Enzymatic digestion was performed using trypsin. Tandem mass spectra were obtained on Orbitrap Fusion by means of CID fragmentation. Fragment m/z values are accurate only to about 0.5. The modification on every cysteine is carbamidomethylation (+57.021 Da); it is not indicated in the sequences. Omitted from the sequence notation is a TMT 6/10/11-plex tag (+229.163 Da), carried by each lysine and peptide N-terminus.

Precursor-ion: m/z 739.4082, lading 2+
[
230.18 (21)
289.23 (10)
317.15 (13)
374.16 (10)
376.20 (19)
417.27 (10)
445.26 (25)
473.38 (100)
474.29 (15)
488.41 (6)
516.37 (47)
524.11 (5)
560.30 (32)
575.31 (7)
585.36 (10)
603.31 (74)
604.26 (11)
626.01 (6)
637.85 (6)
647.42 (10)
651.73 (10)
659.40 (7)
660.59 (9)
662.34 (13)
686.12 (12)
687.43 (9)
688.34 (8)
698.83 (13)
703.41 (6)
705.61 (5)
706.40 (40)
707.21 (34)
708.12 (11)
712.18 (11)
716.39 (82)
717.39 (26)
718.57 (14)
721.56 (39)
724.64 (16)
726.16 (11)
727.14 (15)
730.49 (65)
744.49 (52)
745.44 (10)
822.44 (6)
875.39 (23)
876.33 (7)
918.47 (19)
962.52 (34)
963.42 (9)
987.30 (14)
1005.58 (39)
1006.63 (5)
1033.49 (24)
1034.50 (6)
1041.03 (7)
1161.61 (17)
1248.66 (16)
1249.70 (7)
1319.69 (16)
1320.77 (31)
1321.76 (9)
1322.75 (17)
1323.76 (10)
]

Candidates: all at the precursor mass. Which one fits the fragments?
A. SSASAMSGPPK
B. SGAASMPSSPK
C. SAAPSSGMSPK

B, peptide SGAASMPSSPK. Matches (b and y ions) = 5 for A, 16 for B and 8 for C.

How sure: secure
Annotated peaks: 376.20 (y1), 473.38 (y2), 560.30 (y3), 647.42 (y4), 744.49 (y5), 875.39 (y6), 962.52 (y7), 1033.49 (y8), 1161.61 (y10), 317.15 (b1), 374.16 (b2), 445.26 (b3), 516.37 (b4), 603.31 (b5), 918.47 (b8), 1005.58 (b9), 585.36 (b5-H2O), 716.39 (b6-H2O), 289.23 (a1), 417.27 (a3), 488.41 (a4), 575.31 (a5), 730.49 (p-H2O²⁺), 474.29 (y2+i), 604.26 (b5+i), 717.39 (b6-H2O+i), 745.44 (y5+i), 876.33 (y6+i), 963.42 (y7+i), 1006.63 (b9+i), 1034.50 (y8+i)